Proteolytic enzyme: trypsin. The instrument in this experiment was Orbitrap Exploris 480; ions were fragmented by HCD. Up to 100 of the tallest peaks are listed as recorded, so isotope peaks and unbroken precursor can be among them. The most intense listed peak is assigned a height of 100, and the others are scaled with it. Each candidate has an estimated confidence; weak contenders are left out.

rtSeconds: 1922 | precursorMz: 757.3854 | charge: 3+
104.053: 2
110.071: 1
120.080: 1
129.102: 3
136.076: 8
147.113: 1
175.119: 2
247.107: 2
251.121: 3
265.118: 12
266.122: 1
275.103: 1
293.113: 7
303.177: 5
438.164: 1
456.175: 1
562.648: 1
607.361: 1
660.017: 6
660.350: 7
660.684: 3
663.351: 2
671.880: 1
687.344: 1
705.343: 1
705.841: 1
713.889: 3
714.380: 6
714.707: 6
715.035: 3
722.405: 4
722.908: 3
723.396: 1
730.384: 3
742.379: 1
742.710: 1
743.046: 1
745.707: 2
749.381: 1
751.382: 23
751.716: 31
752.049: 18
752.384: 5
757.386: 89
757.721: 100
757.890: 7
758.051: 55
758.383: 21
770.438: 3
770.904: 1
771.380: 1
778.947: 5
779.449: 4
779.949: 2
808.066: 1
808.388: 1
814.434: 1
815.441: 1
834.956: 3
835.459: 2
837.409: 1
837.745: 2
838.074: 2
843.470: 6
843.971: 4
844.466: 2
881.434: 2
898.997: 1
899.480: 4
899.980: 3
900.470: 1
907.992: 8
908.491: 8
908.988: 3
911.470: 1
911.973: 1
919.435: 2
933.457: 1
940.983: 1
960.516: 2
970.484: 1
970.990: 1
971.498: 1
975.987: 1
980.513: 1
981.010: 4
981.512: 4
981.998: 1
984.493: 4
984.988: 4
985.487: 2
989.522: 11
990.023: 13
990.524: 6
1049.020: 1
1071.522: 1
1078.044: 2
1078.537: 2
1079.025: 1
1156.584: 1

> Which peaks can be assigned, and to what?
175.119 y1 +R, 303.177 y2 +Q, 607.361 y10 2+, 671.880 y11 2+ +E, 722.405 y12 2+ +T, 778.947 y13 2+ +L, 843.470 y14 2+ +E, 907.992 y15 2+ +E, 989.522 y16 2+ +Y, 660.017 y16 3+, 293.113 b2 +EY, 456.175 b3 +Y, 984.493 b16 2+, 713.889 y12-NH3 2+, 770.438 y13-NH3 2+, 834.956 y14-NH3 2+, 898.997 y15-H2O 2+, 899.480 y15-NH3 2+, 980.513 y16-H2O 2+, 981.010 y16-NH3 2+, 275.103 b2-H2O, 438.164 b3-H2O, 975.987 b16-NH3 2+, 265.118 a2, 751.382 precursor-H2O 3+, 757.386 precursor 3+, 136.076 imm Y, 266.122 a2 isotope, 660.350 y16 3+ isotope, 660.684 y16 3+ 2nd isotope, 722.908 y12 2+ isotope, 751.716 precursor-H2O 3+ isotope, 752.049 precursor-H2O 3+ 2nd isotope, 752.384 precursor-H2O 3+ 3rd isotope, 757.721 precursor 3+ isotope, 758.051 precursor 3+ 2nd isotope, 758.383 precursor 3+ 3rd isotope, 779.449 y13 2+ isotope, 779.949 y13 2+ 2nd isotope, 835.459 y14-NH3 2+ isotope, 843.971 y14 2+ isotope, 844.466 y14 2+ 2nd isotope, 899.980 y15-NH3 2+ isotope, 908.491 y15 2+ isotope, 908.988 y15 2+ 2nd isotope, 981.512 y16-NH3 2+ isotope, 984.988 b16 2+ isotope, 985.487 b16 2+ 2nd isotope, 990.023 y16 2+ isotope, 990.524 y16 2+ 2nd isotope

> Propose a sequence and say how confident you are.
EYYEELTETVRVGLREQR
Probability correct: 0.99
Runners-up: none close